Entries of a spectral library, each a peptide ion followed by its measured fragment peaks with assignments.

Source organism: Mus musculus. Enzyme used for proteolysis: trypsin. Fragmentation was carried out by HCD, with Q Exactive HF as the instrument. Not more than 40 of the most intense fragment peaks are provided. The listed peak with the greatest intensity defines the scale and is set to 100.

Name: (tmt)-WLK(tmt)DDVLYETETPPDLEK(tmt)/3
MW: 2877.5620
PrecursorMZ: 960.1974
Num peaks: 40
136.076 6 Imm-Y
173.150 4
213.087 12 int. PD
230.170 48 tag ion
231.098 5 int. ET
310.140 10 int. PPD
376.276 33 y1
388.254 4 a1
415.745 13 y5(2+)
416.249 14 b1
423.224 4 int. PPDL
464.271 33 y6(2+)
501.313 20 b4(2+)
505.318 20 y2
529.334 5 b2
552.266 6 int. PPDLE
558.325 6
558.826 100 b5(2+)
608.360 36 b6(2+)
618.402 45 y3
650.905 12
664.903 44 b7(2+)
732.437 10
733.430 21 y4
746.434 23 b8(2+)
796.958 6
810.955 30 b9(2+)
830.482 48 y5
852.474 11 b10-H2O(2+)
861.479 10 b10(2+)
916.995 4 b11-H2O(2+)
917.497 5 b11-H2O(2+) 13C
926.001 8 b11(2+)
927.534 76 y6
962.528 6
1001.619 7 b4
1028.583 11 y7
1116.646 23 b5
1215.715 9 b6
1328.798 9 b7
Reliability: 0.99

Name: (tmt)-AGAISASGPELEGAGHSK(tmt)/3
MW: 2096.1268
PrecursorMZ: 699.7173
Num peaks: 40
110.072 42 Imm-H
155.081 15 int. GP
167.093 12 int. GH-CO
195.088 11 int. GH
199.108 13 int. PE-CO
227.103 40 int. PE
228.098 7
230.170 63 tag ion
284.124 16 int. GPE
300.687 13 y3(2+)
301.207 9 b1
329.197 7 y4(2+)
340.186 8 int. PEL
341.708 7
358.229 9 b2
376.276 38 y1
393.227 8 y6(2+)
401.271 11 a3
429.266 42 b3
463.308 100 y2
514.355 11 a4
542.350 49 b4
600.367 21 y3
611.371 18 b5-H2O
629.382 55 b5
657.388 39 y4
672.424 8
682.408 14 b6-H2O
728.425 10 y5
759.456 9 a7
769.440 7 b7-H2O
785.447 41 y6
787.451 43 b7
826.462 18 b8-H2O
844.472 59 b8
896.481 10 y7-H2O
914.489 21 y7
1027.575 7 y8
1042.574 9 a10
1070.567 28 b10
Reliability: 0.99

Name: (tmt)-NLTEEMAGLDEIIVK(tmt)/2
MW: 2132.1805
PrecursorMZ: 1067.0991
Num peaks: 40
110.072 7
120.081 12
136.076 6
173.150 7
175.119 9
176.160 8
185.092 6
186.153 6
188.160 9
230.170 100 tag ion
245.077 8 int. DE
286.140 7 int. GLD
301.885 13
316.218 12 a1
344.213 56 b1
376.276 89 y1
429.302 18 a2
457.297 32 b2
475.344 47 y2
558.345 25 b3
562.355 7
588.428 32 y3
659.393 11 a4
687.388 35 b4
701.513 11 y4
735.443 7
788.434 12 y12(2+)
816.430 62 b5
830.555 17 y5
921.523 7
945.582 12 y6
947.471 40 b6
1018.508 28 b7
1075.530 27 b8
1115.688 14 y8
1186.725 11 y9
1188.615 10 b9
1303.641 24 b10
1432.683 23 b11
1545.770 8 b12
Reliability: 0.99

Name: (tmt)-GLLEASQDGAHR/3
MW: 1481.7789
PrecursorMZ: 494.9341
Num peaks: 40
101.071 12 Imm-Q
102.055 29 Imm-E
105.066 9
110.072 66 Imm-H
112.087 5 Imm-R-NH3
116.071 5
120.081 8
158.092 12 y1-NH3
175.119 59 y1
230.170 18 tag ion
252.145 9
262.862 8
286.857 17
287.191 29 b1
295.151 11 y2-NH3
312.178 14 y2
322.187 41
333.651 7 y6-NH3(2+)
372.281 32 a2
400.276 92 b2
421.268 7
423.210 6 y4-NH3
425.581 5
429.782 10
440.236 65 y4
485.365 15 a3
513.360 83 b3
555.263 39 y5
566.257 5
614.407 20 a4
642.402 100 b4
666.295 17 y6-NH3
683.322 11 y6
685.444 5 a5
703.316 7
713.440 21 b5
770.354 14 y7
782.461 6 b6-H2O
800.472 5 b6
841.391 6 y8
Reliability: 0.99

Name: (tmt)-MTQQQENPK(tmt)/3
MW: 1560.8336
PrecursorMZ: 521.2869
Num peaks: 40
101.071 30 Imm-Q
102.055 8 Imm-E
110.072 25
120.081 8
136.076 13
173.150 6
175.119 13
195.076 6
230.170 77 tag ion
234.150 8
237.168 18 y2(2+)
240.098 22
241.082 8
248.181 10
277.163 17
286.656 7
289.666 6
333.215 10 a1
349.202 7
361.210 35 b1
376.276 60 y1
418.232 12
434.264 8 a2
444.248 23 b2-H2O
462.258 43 b2
472.325 6
473.328 100 y2
479.285 22
534.345 5
562.322 14 a3
572.305 6 b3-H2O
587.371 14 y3
590.317 51 b3
607.344 11
690.381 9 a4
716.414 8 y4
718.375 21 b4
846.434 6 b5
883.495 6
886.483 6
Reliability: 0.99